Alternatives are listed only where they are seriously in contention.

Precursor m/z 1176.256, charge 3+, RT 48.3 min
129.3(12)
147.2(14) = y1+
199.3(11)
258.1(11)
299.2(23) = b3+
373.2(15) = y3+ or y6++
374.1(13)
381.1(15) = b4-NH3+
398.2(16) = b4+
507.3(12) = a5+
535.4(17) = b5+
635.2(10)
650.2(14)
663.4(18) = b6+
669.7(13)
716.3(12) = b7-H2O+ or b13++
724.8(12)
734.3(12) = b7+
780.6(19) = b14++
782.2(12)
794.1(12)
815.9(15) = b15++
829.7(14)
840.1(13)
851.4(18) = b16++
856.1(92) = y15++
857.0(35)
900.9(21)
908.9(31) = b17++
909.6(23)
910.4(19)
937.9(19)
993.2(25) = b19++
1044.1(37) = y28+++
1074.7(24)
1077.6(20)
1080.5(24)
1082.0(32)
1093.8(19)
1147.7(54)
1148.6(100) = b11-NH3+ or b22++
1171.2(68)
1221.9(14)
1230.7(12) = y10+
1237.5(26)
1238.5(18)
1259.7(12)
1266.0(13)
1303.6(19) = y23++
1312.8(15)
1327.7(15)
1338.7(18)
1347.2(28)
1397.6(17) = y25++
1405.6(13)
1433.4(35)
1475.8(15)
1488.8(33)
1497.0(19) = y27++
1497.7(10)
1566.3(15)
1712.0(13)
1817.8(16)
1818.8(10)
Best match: LANVHQATSENHEQAADPAIQALESRQEDILK (firm, 99%)
Elemental formula: C148H240N46O54
Theoretical neutral mass: 3525.7448 Da
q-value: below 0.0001
Neutral mass: 3525.746 Da

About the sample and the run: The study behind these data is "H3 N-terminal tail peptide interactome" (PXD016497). The sample analysed here came from Xenopus laevis. The sample: material: egg extract; extract: biotinylated H3.3 N-terminal tail peptide pull-down, streptavidin beads. Digestion protease: trypsin. Instrument: Orbitrap Fusion, HCD. Low-resolution MS/MS; allow 0.5 m/z on fragment masses.